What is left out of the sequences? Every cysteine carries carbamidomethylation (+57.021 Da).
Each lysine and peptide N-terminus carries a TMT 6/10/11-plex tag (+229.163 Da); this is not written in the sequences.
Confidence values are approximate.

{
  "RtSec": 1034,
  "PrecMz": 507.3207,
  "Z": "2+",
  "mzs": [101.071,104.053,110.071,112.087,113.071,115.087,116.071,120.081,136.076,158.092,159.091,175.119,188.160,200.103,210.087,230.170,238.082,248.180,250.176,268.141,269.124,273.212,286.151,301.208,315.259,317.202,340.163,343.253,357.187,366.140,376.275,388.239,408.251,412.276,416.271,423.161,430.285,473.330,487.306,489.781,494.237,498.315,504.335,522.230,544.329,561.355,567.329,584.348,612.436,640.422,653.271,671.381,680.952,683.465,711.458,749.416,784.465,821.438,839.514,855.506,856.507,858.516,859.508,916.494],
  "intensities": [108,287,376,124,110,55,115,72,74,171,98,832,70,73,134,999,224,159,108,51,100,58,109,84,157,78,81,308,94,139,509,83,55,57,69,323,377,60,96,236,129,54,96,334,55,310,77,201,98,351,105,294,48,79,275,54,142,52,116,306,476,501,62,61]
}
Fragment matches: 101.071 Imm-Q, 112.087 Imm-R-NH3, 158.092 y1-NH3, 175.119 y1, 230.170 cleaved tag, 286.151 y2-NH3, 315.259 a1, 343.253 b1, 357.187 y3-NH3, 412.276 b2-H2O, 430.285 b2, 498.315 precursor-H2O^2+, 567.329 y5-NH3, 584.348 y5, 640.422 b4, 671.381 y6, 683.465 a5, 711.458 b5, 839.514 b6
Proposed peptide: LSPLAQR
Est. probability: 0.99
Runners-up: n/a
Molecular formula: C42[13C]4H81N12[15N]O12 | Matched intensity: 41% | Backbone bonds with an ion: 5 of 6 | Stretches of unproven order: P3-L4

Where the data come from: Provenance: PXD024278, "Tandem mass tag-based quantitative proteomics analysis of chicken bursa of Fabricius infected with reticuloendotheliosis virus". The sample originates from Gallus gallus. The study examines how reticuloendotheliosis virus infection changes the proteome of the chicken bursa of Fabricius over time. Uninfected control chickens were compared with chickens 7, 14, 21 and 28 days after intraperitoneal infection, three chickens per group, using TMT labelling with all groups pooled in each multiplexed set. Bursa ground in liquid nitrogen, TCA/acetone precipitation, SDS lysis, trypsin digestion, TMT labelling and pooling, high-pH reversed-phase fractionation into 6 fractions; nanoLC (EASY-nLC 1000) Q Exactive Plus DDA. Digestion: trypsin. Acquired on Q Exactive Plus with HCD.